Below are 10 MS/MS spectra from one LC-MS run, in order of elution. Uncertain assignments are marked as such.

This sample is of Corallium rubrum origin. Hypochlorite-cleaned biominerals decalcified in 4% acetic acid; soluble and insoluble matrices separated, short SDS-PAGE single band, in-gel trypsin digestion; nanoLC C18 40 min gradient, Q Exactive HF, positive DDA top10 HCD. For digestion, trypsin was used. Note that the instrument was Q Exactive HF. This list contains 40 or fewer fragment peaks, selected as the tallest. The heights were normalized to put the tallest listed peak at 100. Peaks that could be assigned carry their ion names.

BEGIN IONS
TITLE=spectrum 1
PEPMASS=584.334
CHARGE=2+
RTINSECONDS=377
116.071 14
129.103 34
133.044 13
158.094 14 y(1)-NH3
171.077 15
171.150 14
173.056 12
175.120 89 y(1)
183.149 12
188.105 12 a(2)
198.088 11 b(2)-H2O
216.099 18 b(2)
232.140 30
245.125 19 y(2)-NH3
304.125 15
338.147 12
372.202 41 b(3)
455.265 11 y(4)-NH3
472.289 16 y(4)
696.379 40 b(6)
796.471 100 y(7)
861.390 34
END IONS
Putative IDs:
1. NTRPVQPISR - moderate

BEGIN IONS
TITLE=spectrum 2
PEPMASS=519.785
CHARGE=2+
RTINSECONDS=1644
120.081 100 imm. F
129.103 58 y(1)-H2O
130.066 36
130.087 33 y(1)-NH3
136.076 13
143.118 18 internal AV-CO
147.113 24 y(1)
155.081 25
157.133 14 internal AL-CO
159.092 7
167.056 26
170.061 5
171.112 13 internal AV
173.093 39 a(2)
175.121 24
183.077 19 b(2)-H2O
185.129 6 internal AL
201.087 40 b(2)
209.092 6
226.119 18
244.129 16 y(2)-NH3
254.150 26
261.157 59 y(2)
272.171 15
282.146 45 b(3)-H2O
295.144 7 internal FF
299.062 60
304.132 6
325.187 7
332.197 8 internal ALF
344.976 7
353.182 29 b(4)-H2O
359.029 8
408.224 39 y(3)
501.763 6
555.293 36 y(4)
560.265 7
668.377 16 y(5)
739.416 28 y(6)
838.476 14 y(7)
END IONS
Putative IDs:
1. EAVALFFNK - very high
Chemical formula: C50H75N11O13 | Share of listed intensity explained: 69% | Termini: one end was not made by the enzyme

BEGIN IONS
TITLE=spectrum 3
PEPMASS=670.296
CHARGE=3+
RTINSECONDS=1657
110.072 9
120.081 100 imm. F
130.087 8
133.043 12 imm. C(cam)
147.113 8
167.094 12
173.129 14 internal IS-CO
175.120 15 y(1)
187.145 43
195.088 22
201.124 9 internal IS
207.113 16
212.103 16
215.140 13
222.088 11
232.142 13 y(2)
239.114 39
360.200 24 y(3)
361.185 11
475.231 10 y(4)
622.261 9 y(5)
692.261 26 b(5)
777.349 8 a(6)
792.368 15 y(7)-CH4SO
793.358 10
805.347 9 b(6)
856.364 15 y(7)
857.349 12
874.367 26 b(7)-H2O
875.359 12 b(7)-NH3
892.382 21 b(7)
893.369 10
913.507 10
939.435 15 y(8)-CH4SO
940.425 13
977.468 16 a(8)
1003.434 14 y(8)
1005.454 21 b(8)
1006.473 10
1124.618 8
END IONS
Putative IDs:
1. RQC[Carbamidomethyl]SC[Carbamidomethyl]ISIFSFM[Oxidation]N[Deamidated]QGR at M+1 - moderate
2. RQC[Carbamidomethyl]SC[Carbamidomethyl]ISIFSFM[Oxidation]NQ[Deamidated]GR at M+1 - very low

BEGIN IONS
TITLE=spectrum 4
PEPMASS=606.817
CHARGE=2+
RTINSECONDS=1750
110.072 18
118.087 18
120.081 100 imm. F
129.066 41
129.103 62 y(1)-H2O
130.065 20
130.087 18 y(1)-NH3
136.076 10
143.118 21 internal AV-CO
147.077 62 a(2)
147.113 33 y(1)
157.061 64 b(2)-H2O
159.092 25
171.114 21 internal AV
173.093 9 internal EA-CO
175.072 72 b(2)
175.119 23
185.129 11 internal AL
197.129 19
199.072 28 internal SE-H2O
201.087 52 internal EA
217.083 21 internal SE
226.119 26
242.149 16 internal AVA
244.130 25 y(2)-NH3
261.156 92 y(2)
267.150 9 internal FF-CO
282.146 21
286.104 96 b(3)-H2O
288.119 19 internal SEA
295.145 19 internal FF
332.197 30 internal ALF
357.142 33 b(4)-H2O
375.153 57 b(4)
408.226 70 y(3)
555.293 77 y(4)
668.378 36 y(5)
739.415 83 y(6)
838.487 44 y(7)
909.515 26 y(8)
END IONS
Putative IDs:
1. SSEAVALFFNK - very high
Chemical formula: C56H85N13O17 | Share of listed intensity explained: 86% | Termini: one end was not made by the enzyme

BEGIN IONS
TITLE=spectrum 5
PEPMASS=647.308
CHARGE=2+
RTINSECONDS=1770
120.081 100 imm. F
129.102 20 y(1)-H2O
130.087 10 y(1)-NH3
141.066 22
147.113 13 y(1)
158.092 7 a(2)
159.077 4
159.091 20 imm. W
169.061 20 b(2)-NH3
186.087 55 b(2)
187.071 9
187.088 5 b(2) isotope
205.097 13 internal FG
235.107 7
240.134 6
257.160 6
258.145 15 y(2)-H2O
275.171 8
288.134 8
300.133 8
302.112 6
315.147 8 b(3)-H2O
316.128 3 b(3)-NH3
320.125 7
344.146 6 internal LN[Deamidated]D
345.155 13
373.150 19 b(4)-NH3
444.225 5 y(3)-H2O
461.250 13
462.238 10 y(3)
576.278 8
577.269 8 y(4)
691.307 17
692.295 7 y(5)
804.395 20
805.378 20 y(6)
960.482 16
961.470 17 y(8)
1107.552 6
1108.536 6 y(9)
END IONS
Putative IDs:
1. ANFGVLN[Deamidated]DWQ[Deamidated]K - low
2. AN[Deamidated]FGVLN[Deamidated]DWQK - very low
3. ANFGVLN[Deamidated]DWQK at M+1 - very low

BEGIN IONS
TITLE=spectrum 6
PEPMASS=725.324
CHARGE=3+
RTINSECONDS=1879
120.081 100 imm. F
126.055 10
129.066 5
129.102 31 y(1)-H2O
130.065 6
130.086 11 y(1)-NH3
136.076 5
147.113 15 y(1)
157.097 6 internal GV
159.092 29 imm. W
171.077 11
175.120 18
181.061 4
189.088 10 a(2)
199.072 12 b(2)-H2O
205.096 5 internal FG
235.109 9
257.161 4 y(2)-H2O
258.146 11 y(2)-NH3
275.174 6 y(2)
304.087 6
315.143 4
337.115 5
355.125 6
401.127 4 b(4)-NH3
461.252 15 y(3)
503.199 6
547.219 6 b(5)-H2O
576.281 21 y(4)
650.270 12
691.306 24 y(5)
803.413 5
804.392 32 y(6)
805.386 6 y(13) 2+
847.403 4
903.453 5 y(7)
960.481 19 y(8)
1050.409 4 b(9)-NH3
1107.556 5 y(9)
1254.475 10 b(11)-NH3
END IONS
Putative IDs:
1. ESSNFC[Carbamidomethyl]RAN[Deamidated]FGVLN[Deamidated]DWQK - moderate
2. ESSNFC[Carbamidomethyl]R[Deamidated]ANFGVLN[Deamidated]DWQK - very low
3. ESSN[Deamidated]FC[Carbamidomethyl]RANFGVLN[Deamidated]DWQK - very low
The doubt is over which residue is modified.

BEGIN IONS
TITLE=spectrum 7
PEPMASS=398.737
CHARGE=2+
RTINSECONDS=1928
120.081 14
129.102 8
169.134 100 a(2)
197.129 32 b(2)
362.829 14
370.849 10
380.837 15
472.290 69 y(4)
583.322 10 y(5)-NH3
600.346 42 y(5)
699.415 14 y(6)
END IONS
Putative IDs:
1. PVQPISR - very high
Chemical formula: C35H61N11O10 | Share of listed intensity explained: 82%

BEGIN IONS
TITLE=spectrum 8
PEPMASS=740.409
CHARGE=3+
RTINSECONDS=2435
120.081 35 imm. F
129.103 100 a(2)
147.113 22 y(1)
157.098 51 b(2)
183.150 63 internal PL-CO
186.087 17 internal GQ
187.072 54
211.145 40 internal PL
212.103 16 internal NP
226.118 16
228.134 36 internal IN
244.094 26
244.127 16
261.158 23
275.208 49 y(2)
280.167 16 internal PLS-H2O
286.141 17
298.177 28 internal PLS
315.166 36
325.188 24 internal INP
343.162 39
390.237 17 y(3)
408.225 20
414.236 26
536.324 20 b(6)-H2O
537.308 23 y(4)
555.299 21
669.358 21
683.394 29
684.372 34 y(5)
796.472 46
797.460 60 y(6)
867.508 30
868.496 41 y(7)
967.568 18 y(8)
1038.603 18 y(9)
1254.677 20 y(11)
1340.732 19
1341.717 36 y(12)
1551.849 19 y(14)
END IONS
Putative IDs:
1. VGQGVINPLSSEAVALFFN[Deamidated]KK - very high
Chemical formula: C102H163N25O30 | Share of listed intensity explained: 65%

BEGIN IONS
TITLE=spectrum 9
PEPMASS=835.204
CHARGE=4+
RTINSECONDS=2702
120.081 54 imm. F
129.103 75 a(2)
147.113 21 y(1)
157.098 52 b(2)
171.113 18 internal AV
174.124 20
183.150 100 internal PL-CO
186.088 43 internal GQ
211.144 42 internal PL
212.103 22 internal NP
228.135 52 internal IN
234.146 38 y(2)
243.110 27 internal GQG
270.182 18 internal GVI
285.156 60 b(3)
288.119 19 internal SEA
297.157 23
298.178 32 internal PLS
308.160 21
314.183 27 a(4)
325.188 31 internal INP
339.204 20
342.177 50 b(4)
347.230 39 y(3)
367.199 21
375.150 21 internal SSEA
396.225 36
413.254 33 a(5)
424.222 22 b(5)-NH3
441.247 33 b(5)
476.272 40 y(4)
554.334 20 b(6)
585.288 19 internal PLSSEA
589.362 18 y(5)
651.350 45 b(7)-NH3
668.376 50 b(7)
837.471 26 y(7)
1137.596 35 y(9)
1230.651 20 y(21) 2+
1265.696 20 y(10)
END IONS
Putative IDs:
1. VGQGVINPLSSEAVALFFN[Deamidated]KKWNTFIELSK - low
2. VGQGVINPLSSEAVALFFNKKWNTFIELSK at M+1 - very low
A deamidated peptide is hard to tell from a heavier isotope of the unmodified one.

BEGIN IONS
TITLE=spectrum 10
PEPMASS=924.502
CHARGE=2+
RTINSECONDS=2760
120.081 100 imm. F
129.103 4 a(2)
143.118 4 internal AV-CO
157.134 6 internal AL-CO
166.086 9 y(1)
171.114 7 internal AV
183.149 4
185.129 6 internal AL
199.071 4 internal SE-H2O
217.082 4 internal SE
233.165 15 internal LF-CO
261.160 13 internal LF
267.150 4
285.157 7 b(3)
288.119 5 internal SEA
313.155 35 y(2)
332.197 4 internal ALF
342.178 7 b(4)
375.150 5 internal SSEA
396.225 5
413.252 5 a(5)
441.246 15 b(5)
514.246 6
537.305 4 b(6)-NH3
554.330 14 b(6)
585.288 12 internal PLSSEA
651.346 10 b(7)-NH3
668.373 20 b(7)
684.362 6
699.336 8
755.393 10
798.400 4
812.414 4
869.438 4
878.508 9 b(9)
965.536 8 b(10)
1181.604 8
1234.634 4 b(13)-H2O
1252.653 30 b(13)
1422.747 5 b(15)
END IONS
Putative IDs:
1. VGQGVINPLSSEAVALFF - very high
Chemical formula: C86H134N20O25 | Share of listed intensity explained: 86% | Termini: one end was not made by the enzyme